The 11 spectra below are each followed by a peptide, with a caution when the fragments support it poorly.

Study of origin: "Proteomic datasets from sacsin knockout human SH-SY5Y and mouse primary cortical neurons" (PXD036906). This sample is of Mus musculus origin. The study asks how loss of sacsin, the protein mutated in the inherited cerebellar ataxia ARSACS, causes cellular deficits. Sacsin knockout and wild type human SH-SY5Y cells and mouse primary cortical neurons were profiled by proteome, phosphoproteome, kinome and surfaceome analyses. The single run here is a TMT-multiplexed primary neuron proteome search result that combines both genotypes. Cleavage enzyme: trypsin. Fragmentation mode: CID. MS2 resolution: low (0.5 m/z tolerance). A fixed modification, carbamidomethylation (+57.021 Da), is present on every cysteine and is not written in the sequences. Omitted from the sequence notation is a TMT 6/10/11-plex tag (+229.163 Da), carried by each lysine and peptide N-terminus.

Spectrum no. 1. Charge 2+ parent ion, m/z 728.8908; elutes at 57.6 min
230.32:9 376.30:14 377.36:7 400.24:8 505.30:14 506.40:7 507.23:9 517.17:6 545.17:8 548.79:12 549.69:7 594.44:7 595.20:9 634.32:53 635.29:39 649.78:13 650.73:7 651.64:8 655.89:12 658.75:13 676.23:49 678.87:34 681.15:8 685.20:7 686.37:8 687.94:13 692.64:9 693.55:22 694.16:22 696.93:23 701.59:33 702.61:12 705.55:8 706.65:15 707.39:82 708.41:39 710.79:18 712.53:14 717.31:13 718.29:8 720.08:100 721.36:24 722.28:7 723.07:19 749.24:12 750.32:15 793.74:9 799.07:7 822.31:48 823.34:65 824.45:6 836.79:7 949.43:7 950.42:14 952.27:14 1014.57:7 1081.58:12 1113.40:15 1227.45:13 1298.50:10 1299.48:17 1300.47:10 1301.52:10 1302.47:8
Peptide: NYSLDEEK at M+1 (good, 95%)
Fragment ions:
376.30 y1
505.30 y2
634.32 y3
749.24 y4
949.43 y6
507.23 b2
594.44 b3
707.39 b4
822.31 b5
708.41 b4 isotope

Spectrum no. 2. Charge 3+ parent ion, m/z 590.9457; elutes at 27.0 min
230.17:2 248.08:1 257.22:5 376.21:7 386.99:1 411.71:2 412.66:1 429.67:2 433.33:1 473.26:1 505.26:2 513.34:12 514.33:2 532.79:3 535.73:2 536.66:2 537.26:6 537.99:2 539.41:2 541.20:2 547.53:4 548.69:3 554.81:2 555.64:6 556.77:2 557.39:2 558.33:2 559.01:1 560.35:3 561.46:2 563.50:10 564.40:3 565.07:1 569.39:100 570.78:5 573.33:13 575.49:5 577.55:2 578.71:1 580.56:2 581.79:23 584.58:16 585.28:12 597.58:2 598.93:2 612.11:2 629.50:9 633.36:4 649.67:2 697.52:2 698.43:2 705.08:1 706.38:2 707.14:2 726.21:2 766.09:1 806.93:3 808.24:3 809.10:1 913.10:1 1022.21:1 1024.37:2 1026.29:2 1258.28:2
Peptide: CDTCM[Oxidation]MNVHK at M+1 (fair, 75%); CDTCMM[Oxidation]NVHK at M+1 (speculative, 25%)
Fragment ions, assuming the first:
376.21 y1
513.34 y2
257.22 y2++
633.36 y8++
505.26 b2
629.50 b8++
570.78 b7-H2O++
584.58 p-H2O+++
514.33 y2 isotope

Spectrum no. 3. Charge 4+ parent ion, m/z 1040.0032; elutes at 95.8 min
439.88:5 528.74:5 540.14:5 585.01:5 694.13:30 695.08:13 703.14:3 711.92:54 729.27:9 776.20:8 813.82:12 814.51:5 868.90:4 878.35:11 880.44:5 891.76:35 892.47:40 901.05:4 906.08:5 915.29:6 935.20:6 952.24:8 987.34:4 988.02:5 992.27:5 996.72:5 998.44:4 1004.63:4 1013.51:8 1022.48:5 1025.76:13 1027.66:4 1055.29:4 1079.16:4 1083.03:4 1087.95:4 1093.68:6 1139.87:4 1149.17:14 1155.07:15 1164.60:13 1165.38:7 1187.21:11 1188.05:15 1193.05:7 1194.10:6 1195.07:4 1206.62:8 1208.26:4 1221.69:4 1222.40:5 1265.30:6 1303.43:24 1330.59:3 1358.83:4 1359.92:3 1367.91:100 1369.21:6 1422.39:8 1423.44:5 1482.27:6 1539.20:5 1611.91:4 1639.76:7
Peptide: NDINEAVALLTNERPGLDYGGYEPMDSGGPSPGPGGGPR at M+1 (good, 90%)
Fragment ions:
540.14 y6
694.13 y8
878.35 y10
935.20 y11
992.27 y12
1422.39 y16
711.92 y16++
776.20 y17++
1187.21 y25++
813.82 b13++
892.47 b14++
1025.76 b17++
1083.03 b18++
1164.60 b19++
1193.05 b20++
1221.69 b21++
1303.43 b22++
1367.91 b23++
1539.20 b26++
1639.76 b29++
695.08 y8 isotope
1423.44 y16 isotope

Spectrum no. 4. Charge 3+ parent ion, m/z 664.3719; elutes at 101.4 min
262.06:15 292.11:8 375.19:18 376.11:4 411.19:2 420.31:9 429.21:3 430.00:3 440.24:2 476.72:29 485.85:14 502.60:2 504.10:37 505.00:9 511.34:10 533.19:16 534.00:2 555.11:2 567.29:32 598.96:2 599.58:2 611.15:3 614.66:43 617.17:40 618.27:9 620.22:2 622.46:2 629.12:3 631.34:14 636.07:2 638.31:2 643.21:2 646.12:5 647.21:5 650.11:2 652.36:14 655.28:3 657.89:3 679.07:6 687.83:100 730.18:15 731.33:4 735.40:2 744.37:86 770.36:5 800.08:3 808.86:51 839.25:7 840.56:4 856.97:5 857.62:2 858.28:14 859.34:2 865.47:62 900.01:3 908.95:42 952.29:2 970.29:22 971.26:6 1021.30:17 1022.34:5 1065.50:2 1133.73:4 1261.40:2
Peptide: PLDSQSIYQLIEISR (firm, 99%)
Fragment ions:
262.06 y2
375.19 y3
504.10 y4
617.17 y5
730.18 y6
858.28 y7
1021.30 y8
511.34 y8++
611.15 y10++
440.24 b2
555.11 b3
770.36 b5
970.29 b7
485.85 b7++
567.29 b8++
1261.40 b9
631.34 b9++
687.83 b10++
744.37 b11++
808.86 b12++
865.47 b13++
908.95 b14++
839.25 b6-H2O
476.72 b7-H2O++
735.40 b11-H2O++
900.01 b14-H2O++
376.11 y3 isotope
505.00 y4 isotope
618.27 y5 isotope
731.33 y6 isotope
859.34 y7 isotope
971.26 b7 isotope
1022.34 y8 isotope

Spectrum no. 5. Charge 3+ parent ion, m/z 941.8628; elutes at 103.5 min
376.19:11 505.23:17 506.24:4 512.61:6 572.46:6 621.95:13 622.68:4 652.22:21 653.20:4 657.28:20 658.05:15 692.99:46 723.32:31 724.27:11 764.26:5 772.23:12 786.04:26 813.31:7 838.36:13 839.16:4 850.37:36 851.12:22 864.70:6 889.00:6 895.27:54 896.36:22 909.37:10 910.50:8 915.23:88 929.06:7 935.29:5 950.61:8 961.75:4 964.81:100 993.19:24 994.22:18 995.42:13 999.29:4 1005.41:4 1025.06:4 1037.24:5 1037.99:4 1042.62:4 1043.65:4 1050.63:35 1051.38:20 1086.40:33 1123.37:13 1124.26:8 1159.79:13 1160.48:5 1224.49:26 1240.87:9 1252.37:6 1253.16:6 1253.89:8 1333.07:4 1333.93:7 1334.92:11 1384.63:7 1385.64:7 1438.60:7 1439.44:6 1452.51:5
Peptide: ILKPNFAAAWEEVGDAFEK at M+1 (firm, 99%)
Fragment ions:
376.19 y1
505.23 y2
652.22 y3
723.32 y4
838.36 y5
895.27 y6
1123.37 y8
1252.37 y9
1438.60 y10
1005.41 y16++
1240.87 y18++
813.31 b3
621.95 b7++
657.28 b8++
1384.63 b9
692.99 b9++
786.04 b10++
850.37 b11++
915.23 b12++
964.81 b13++
993.19 b14++
1050.63 b15++
1086.40 b16++
1159.79 b17++
1224.49 b18++ or b7-H2O
506.24 y2 isotope
653.20 y3 isotope
724.27 y4 isotope
896.36 y6 isotope
1124.26 y8 isotope
1385.64 b9 isotope
1439.44 y10 isotope

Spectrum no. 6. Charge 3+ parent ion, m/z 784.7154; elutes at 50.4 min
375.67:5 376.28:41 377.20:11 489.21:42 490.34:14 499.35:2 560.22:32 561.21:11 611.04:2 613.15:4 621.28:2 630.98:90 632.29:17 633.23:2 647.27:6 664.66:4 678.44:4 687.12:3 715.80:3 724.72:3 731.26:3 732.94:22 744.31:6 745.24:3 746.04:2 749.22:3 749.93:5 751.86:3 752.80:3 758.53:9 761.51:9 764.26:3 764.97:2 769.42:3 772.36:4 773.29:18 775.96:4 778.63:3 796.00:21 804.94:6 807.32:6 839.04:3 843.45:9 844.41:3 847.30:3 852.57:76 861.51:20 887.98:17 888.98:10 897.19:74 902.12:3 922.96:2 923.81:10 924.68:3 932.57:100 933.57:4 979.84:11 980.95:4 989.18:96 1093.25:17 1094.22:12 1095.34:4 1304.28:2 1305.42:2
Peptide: DSSQCN[Deamidated]GNPNCGSIAALK (good, 95%)
Fragment ions:
376.28 y1
489.21 y2
560.22 y3
744.31 y5
715.80 y12++
773.29 y13++
647.27 b4
807.32 b5
1093.25 b8
1304.28 b10
732.94 b11++
761.51 b12++
861.51 b14++
897.19 b15++
932.57 b16++
989.18 b17++
796.00 b13-H2O++
887.98 b15-H2O++
979.84 b17-H2O++
923.81 b16-H2O++ or b16-NH3++
377.20 y1 isotope
490.34 y2 isotope
561.21 y3 isotope
745.24 y5 isotope
1094.22 b8 isotope
1305.42 b10 isotope

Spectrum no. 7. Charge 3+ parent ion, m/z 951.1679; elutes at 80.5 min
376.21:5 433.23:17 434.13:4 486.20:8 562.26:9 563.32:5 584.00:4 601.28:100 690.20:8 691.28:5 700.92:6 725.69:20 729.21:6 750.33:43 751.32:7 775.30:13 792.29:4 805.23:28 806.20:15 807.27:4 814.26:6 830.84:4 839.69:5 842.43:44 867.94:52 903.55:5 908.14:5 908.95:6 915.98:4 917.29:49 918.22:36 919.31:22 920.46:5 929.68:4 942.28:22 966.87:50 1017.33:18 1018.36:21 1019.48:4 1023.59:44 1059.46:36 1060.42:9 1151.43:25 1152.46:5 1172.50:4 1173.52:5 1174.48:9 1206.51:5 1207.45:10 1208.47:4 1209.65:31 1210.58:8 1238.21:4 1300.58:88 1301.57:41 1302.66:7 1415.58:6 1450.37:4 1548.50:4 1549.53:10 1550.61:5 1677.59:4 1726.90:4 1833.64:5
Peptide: VNYWNSNVN[Deamidated]EVQGVVIDQEGK at M+1 (speculative, 35%); VNYWNSN[Deamidated]VNEVQGVVIDQEGK at M+1 (speculative, 30%); VNYWN[Deamidated]SNVNEVQGVVIDQEGK at M+1 (speculative, 15%)
Fragment ions, assuming the first:
376.21 y1
433.23 y2
562.26 y3
690.20 y4
805.23 y5
1017.33 y7
1173.52 y9
700.92 y11++
929.68 y15++
792.29 b4
1206.51 b8
1450.37 b10
725.69 b10++
1549.53 b11
1677.59 b12
867.94 b13++
1833.64 b14
917.29 b14++
966.87 b15++
1023.59 b16++
1209.65 b19++
1238.21 b20++
775.30 b11++ or b4-NH3
434.13 y2 isotope
806.20 y5 isotope
1550.61 b11 isotope

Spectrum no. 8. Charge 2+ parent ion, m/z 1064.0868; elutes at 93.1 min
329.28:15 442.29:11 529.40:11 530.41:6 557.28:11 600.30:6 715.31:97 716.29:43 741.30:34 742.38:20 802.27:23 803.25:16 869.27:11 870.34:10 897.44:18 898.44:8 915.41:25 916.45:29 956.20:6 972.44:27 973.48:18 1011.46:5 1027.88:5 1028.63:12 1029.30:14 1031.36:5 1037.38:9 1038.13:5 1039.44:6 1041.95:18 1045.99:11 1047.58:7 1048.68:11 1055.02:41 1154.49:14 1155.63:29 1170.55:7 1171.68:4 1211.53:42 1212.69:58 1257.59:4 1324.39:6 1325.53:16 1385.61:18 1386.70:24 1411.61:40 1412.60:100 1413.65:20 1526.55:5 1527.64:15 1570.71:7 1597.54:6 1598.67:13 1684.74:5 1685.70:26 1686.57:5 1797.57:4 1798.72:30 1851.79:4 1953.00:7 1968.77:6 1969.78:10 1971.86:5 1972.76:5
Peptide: VLSADSLGPTSGAPSPAITR at M+1 (firm, 99%)
Fragment ions:
557.28 y5
741.30 y7
869.27 y9
1154.49 y12
1211.53 y13
1411.61 y15
1526.55 y16
1684.74 y18
329.28 b1
442.29 b2
600.30 b4
715.31 b5
802.27 b6
915.41 b7
972.44 b8
1170.55 b10
1257.59 b11
1385.61 b13
1039.44 y11-H2O
897.44 b7-H2O
529.40 y11++ or b3
716.29 b5 isotope
742.38 y7 isotope
898.44 b7-H2O isotope
973.48 b8 isotope
1171.68 b10 isotope

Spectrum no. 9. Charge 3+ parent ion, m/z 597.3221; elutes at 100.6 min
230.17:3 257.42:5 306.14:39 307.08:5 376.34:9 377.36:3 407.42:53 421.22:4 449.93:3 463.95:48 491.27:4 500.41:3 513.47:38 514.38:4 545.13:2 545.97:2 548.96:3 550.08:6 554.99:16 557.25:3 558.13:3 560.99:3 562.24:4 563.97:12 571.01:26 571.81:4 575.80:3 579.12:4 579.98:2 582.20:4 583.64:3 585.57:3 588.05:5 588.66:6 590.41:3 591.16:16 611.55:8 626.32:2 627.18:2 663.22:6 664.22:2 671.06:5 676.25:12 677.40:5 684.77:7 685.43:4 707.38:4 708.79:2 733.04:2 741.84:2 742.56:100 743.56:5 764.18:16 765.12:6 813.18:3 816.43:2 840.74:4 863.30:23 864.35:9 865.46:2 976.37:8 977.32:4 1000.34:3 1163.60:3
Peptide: EAFVHIVTLEDMR at M+1 (firm, 99%)
Fragment ions:
306.14 y2
550.08 y4
663.22 y5
764.18 y6
863.30 y7
976.37 y8
557.25 y9++
676.25 b4
407.42 b5++
463.95 b6++
513.47 b7++
563.97 b8++
684.77 b10++
742.56 b11++
554.99 b8-H2O++
591.16 p-H2O+++
664.22 y5 isotope
677.40 b4 isotope
765.12 y6 isotope
864.35 y7 isotope
977.32 y8 isotope

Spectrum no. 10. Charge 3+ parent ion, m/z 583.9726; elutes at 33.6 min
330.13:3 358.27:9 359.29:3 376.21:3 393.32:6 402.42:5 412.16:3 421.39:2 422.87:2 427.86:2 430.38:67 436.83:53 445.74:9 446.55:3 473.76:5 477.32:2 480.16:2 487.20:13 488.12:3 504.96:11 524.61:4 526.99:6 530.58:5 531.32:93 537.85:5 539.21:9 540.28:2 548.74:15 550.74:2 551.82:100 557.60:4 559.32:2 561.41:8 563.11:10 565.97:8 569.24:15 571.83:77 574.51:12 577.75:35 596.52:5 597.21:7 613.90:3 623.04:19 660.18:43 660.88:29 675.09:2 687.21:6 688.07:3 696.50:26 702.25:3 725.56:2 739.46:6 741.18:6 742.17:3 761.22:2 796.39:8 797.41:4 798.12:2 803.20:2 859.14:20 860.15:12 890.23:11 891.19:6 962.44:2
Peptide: TGSVQTSPSSTPGTGR at M+1 (speculative, 35%)
Fragment ions:
487.20 y5
675.09 y7
859.14 y9
430.38 y9++
473.76 y10++
702.25 b5
803.20 b6
890.23 b7
445.74 b7++
577.75 p-H2O+++
488.12 y5 isotope
860.15 y9 isotope
891.19 b7 isotope

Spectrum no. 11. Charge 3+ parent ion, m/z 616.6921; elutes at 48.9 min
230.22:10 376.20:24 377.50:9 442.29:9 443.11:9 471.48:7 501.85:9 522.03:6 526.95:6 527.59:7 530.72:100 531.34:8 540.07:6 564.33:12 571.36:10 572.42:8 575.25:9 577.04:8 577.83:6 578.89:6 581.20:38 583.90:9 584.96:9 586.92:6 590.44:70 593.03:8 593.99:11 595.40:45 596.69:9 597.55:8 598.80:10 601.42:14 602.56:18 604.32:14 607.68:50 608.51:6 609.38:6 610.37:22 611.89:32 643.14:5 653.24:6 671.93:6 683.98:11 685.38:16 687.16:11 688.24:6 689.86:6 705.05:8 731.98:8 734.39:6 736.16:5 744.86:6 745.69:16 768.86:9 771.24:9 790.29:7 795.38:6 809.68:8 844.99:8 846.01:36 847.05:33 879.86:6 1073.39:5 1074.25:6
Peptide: unidentified